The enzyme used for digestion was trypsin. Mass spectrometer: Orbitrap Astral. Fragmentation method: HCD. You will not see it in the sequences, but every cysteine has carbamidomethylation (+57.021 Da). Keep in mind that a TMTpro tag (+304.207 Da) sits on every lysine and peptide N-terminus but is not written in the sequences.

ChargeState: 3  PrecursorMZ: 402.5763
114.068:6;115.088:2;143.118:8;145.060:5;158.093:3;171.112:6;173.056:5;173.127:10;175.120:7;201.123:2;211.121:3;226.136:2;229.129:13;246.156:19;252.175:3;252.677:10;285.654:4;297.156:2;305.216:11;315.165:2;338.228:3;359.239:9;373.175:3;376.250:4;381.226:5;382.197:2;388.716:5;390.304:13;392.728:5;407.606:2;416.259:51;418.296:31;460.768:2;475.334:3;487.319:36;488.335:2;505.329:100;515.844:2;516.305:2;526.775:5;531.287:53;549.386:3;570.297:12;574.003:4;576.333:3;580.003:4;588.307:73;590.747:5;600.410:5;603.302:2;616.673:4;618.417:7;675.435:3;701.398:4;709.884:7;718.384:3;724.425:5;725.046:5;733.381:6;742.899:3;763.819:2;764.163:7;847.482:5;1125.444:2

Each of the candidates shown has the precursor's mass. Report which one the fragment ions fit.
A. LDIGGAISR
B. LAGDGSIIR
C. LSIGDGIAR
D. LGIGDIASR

LSIGDGIAR, candidate C.

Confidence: almost certain
Fragment annotation:
* 505.33 = b2
* 588.31 = y6
* 531.29 = y5
* 416.26 = y4
* 487.32 = b2-H2O
* 418.30 = b1
* 246.16 = y2
* 390.30 = a1
* 229.13 = y2-NH3
* 570.30 = y6-H2O
* 305.22 = cleaved tag
* 173.13 = internal-SI-CO
* 359.24 = y3
* 143.12 = internal-IG-CO
* 618.42 = b3
* 175.12 = y1
* 171.11 = internal-IG
* 600.41 = b3-H2O
* 847.48 = b6
* 145.06 = internal-GD-CO
* 173.06 = internal-GD
* 285.65 = y6-H2O 2+
* 701.40 = y7
* 158.09 = y1-NH3
* 675.44 = b4
* 201.12 = internal-SI